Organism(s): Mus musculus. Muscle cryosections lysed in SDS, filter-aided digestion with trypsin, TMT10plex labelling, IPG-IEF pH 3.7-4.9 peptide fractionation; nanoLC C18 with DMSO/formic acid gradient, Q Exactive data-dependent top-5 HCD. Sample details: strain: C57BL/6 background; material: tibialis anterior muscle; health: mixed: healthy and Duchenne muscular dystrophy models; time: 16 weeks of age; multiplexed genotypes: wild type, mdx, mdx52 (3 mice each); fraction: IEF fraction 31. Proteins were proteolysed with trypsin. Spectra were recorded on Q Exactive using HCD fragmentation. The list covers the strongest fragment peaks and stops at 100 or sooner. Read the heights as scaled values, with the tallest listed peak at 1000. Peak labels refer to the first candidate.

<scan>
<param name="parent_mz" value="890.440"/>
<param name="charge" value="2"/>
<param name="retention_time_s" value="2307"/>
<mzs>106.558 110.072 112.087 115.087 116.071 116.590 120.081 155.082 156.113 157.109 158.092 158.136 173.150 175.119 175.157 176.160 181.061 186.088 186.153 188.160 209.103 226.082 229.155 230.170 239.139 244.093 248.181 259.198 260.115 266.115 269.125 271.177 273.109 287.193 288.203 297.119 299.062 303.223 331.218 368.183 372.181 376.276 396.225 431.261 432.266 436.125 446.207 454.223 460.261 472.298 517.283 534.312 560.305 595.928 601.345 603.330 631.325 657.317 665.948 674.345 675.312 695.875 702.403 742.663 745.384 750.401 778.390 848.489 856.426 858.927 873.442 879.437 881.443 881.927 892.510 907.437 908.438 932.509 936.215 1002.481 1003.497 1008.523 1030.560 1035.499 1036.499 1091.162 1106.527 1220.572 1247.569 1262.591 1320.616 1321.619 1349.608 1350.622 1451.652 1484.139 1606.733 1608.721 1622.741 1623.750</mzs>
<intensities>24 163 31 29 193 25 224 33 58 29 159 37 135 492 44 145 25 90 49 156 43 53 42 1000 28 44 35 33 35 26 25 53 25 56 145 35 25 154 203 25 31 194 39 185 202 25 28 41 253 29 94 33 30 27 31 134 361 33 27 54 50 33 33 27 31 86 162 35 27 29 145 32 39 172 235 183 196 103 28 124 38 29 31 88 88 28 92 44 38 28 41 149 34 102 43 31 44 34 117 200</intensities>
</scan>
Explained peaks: 175.12 = y1+, 288.20 = y2+, 431.26 = y3+, 560.31 = y4+, 674.35 = y5+, 745.38 = y6+, 873.44 = y7+, 1002.48 = y8+, 1320.62 = y11+, 331.22 = b1+, 460.26 = b2+, 517.28 = b3+, 631.33 = b4+, 778.39 = b5+, 907.44 = b6+, 1035.50 = b7+, 1106.53 = b8+, 1220.57 = b9+, 1349.61 = b10+, 157.11 = y1-H2O+, 158.09 = y1-NH3+, 271.18 = y2-NH3+, 657.32 = y5-NH3+, 303.22 = a1+, 432.27 = a2+, 603.33 = a4+, 750.40 = a5+, 879.44 = a6+, 1321.62 = a10+, 881.93 = precursor-NH3++, 186.09 = int. AN, 226.08 = int. NE-H2O, 244.09 = int. NE, 273.11 = int. EE(me), 112.09 = R-NH3 immonium, 120.08 = F immonium, 230.17 = whole tag, 908.44 = b6+ isotope, 1036.50 = b7+ isotope
ID: (tmt)-TEGNFEQANEE(me)LR
ID confidence: 0.90
Mods: a TMT 6/10/11-plex tag on the N-terminus and methylation on E11
Elemental formula: C72[13C]4H119N20[15N]O28
Monoisotopic mass: 1778.8638 Da
Share of listed intensity explained: 62%
Cleavages seen: 12 of 12
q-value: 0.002
Organism: Mus musculus
Measured neutral mass: 1778.865 Da